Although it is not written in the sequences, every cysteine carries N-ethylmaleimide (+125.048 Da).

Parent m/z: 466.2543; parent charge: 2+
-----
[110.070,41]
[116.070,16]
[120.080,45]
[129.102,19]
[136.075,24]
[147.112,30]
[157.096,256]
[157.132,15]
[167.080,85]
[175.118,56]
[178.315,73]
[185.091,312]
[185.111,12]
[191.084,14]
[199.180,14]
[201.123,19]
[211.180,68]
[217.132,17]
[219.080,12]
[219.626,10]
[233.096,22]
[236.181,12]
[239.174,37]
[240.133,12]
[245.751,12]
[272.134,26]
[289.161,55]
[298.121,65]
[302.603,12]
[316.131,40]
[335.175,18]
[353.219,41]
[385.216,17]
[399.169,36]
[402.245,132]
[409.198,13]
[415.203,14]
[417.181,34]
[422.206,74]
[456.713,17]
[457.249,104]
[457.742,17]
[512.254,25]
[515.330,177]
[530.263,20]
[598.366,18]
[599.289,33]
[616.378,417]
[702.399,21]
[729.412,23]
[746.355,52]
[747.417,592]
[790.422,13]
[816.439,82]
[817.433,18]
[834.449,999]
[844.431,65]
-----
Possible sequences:
- PSMTLLNR, 99%
PTMs: none
Calculated mass: 930.4957 Da
Error: -1.8 ppm
Explained intensity: 81%
Backbone bonds with an ion: 7 of 7
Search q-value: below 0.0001
Neutral mass: 930.494 Da
Peptide ends: one end was not made by the enzyme
Annotated peaks:
- 834.45: y7
- 747.42: y6
- 616.38: y5
- 185.09: b2
- 157.10: a2
- 515.33: y4
- 402.25: y3
- 457.25: precursor-H2O²⁺
- 167.08: b2-H2O
- 816.44: y7-H2O
- 298.12: b3-H2O
- 175.12: y1
- 289.16: y2
- 316.13: b3
- 399.17: b4-H2O
- 417.18: b4
- 272.13: y2-NH3
- 512.25: b5-H2O
- 729.41: y6-H2O
- 233.10: int. MT
- 530.26: b5
- 598.37: y5-H2O
- 457.74: precursor-NH3²⁺
- 385.22: y3-NH3
- 191.08: int. SM-CO
- 219.08: int. SM

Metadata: Organisms in this study: Yarrowia lipolytica and Rhodotorula toruloides. Experimental condition: strain: IFO0880; material: cells; method: label-free data-dependent acquisition, Orbitrap Fusion Lumos. Enzymatic digestion was performed using trypsin. Spectra were acquired by HCD fragmentation.